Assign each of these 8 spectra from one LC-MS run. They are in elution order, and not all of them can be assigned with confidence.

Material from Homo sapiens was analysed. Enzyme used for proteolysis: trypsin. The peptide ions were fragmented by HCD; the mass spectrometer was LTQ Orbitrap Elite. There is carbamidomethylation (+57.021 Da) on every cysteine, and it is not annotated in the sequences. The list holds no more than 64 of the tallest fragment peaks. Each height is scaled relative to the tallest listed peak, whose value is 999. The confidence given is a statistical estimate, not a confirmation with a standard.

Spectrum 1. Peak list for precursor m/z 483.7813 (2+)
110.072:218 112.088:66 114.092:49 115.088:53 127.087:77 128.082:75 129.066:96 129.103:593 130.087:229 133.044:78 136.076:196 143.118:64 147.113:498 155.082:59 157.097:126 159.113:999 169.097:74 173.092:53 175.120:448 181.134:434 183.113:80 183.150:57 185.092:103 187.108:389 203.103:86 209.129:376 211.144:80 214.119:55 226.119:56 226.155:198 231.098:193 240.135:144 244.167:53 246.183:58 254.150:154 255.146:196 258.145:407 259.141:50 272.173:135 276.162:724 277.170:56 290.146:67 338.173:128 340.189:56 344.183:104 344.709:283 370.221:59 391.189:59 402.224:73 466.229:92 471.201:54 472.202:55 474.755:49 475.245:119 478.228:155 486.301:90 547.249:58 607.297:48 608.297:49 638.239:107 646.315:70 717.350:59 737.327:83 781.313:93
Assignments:
  110.072 immonium H
  129.103 y1-H2O
  130.087 y1-NH3
  147.113 y1
  246.183 y2
  475.245 b4-H2O
  607.297 b5
  608.297 b5 iso1
ID: LNHQNIVK at M+1
Chance of being right: 0.40

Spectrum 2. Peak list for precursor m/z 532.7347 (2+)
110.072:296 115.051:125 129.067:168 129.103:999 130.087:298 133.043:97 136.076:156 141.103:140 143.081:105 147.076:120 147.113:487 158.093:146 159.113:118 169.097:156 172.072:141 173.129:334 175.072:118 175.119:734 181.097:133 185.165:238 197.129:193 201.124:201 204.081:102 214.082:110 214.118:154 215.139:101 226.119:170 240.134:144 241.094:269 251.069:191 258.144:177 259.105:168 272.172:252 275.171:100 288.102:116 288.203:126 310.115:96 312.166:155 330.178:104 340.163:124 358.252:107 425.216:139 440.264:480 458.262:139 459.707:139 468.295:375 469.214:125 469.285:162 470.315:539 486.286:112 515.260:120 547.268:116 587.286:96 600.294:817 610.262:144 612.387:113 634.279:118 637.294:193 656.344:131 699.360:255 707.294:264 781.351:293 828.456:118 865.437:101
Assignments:
  115.051 b2
  133.043 immonium C(cam)
  158.093 y1-NH3
  172.072 b3
  175.119 y1
  241.094 b4-H2O
  259.105 b4
  340.163 b5-H2O
  547.268 y4
  707.294 y5
ID: GGGSVCP(ox)VCR
Chance of being right: 0.75

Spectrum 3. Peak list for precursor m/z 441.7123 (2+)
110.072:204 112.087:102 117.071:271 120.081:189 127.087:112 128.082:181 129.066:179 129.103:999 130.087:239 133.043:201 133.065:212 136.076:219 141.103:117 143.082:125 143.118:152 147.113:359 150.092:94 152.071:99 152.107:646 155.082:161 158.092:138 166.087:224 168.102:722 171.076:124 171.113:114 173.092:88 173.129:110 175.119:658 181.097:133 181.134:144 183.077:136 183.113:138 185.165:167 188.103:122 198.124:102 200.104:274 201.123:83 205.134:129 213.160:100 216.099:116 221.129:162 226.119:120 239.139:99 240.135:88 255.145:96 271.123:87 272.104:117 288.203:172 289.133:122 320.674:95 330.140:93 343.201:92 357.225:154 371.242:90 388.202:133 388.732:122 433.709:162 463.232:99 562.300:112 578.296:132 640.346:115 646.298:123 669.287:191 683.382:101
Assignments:
  120.081 immonium F
  133.043 a1
  166.087 y1
  271.123 b2-H2O
  272.104 b2-NH3
  289.133 b2
  388.202 b3
  646.298 b6
ID: CKVNSGAF
Chance of being right: 0.35

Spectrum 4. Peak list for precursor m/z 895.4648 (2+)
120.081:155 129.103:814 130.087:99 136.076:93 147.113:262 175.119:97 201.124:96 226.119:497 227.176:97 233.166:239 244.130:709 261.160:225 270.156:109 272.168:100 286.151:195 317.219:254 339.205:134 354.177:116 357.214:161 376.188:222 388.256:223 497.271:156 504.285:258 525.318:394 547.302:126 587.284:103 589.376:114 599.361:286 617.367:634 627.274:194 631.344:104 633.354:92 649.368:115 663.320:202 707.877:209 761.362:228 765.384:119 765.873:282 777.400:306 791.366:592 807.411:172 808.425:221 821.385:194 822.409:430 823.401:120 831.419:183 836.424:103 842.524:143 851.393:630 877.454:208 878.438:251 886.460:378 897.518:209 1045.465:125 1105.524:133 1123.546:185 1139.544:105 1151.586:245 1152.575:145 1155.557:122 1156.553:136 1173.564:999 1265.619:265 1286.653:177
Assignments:
  120.081 immonium F
  129.103 y1-H2O
  130.087 y1-NH3
  147.113 y1
  226.119 internal-PQ
  233.166 a2
  244.130 internal-DK
  261.160 b2
  317.219 y3
  339.205 internal-LPQ
  354.177 internal-PQQ
  357.214 internal-LDK
  376.188 b3
  388.256 y4
  504.285 b4
  525.318 y5
  587.284 y11^2
  589.376 a5
  599.361 b5-H2O
  617.367 b5
  707.877 y13^2
  765.384 y14^2
  765.873 b14^2
  822.409 b15^2
  886.460 parent-H2O^2
  1155.557 y11-H2O
  1156.553 y11-H2O iso1
  1173.564 y11
  1265.619 b11
  1286.653 y12
ID: FLDKLPQQTGDHAGIK with a sodium ion in place of a proton (+21.982 Da) (unlocalised)
Chance of being right: 0.90

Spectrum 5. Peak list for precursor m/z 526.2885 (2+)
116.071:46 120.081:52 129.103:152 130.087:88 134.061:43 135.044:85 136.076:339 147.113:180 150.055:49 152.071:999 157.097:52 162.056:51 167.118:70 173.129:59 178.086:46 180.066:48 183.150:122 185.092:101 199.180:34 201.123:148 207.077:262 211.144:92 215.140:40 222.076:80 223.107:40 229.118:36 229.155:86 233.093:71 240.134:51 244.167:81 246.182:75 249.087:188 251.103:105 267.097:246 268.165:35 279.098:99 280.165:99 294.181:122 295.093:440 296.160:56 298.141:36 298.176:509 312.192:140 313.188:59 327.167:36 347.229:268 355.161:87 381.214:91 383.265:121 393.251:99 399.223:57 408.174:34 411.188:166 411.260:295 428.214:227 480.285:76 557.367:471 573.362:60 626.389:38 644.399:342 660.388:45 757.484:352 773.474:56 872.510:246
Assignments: nothing assigned
ID: no confident match

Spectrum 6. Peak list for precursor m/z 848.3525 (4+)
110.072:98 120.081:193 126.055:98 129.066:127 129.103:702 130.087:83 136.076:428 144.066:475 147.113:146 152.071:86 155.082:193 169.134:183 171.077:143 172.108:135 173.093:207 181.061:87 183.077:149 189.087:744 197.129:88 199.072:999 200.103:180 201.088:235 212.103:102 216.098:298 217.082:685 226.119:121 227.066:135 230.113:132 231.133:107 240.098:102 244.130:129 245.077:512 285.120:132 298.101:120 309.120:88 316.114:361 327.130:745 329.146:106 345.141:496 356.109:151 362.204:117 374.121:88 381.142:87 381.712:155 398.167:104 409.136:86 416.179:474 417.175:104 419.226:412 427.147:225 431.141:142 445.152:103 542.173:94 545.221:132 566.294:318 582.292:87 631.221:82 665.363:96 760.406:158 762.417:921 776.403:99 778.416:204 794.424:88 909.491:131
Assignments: nothing assigned
ID: unassigned

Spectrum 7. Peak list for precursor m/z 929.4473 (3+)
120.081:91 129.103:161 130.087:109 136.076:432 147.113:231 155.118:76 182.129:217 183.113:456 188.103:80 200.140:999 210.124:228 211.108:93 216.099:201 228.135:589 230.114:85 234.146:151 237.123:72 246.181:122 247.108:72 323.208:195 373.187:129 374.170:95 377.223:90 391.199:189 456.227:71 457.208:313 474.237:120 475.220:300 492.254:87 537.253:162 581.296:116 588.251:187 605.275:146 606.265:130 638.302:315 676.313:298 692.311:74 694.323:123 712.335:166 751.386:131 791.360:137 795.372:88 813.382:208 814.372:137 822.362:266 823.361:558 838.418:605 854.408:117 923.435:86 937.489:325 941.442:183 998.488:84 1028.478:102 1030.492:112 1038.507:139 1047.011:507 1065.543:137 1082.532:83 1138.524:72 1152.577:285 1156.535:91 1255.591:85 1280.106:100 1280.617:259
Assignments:
  129.103 y1-H2O
  130.087 y1-NH3
  136.076 immonium Y
  147.113 y1
  188.103 internal-QS-CO
  200.140 a2
  210.124 b2-H2O
  211.108 b2-NH3
  216.099 internal-QS
  228.135 b2
  230.114 internal-TQ
  246.181 y2
  323.208 internal-PPK
  373.187 b3-H2O
  374.170 b3-NH3
  377.223 y3
  391.199 b3
  474.237 b4-H2O
  475.220 b4-NH3
  537.253 y4
  581.296 internal-PPKEE
  605.275 b5-H2O
  606.265 b5-NH3
  638.302 y5
  676.313 b6-H2O
  694.323 b6
  712.335 internal-PPKEEM
  751.386 y6
  838.418 y7
  937.489 y8
  941.442 y16-NH3^2
  998.488 y17^2
  1047.011 y18^2
  1065.543 y9
  1082.532 y19^2
  1152.577 y10
  1280.106 y22^2
  1280.617 y22^2 iso1
ID: QVYTMAPPKEEMTQSQVSITCMVK
Chance of being right: 0.99
Molecular formula: C118H196N30O39S4
Precursor error: +1.5 ppm
Cleavages seen: 15 of 23

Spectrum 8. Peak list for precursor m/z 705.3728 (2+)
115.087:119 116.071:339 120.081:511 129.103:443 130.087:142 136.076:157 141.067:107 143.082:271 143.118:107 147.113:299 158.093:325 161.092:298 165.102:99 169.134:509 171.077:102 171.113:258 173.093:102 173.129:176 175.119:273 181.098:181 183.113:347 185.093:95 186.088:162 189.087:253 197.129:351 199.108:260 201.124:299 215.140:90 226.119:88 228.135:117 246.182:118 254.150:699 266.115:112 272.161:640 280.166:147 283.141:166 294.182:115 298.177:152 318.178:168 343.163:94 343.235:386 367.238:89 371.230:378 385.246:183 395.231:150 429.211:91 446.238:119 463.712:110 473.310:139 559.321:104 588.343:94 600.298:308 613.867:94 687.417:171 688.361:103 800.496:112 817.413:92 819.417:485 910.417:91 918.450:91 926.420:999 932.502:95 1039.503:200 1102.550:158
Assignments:
  120.081 immonium F
  136.076 immonium Y
  158.093 y1-NH3
  173.129 a2
  175.119 y1
  183.113 b2-H2O
  201.124 b2
  254.150 b3-H2O
  272.161 b3
  343.235 a4
  371.230 b4
  385.246 internal-TAVI
  463.712 y7^2
  926.420 y7
  1039.503 y8
ID: VTAVIP(ox)CFPYAR
Chance of being right: 0.20
Other candidates: VTAVIPCFP(ox)YAR (prob. 0.20)
The peaks do not settle the modification site.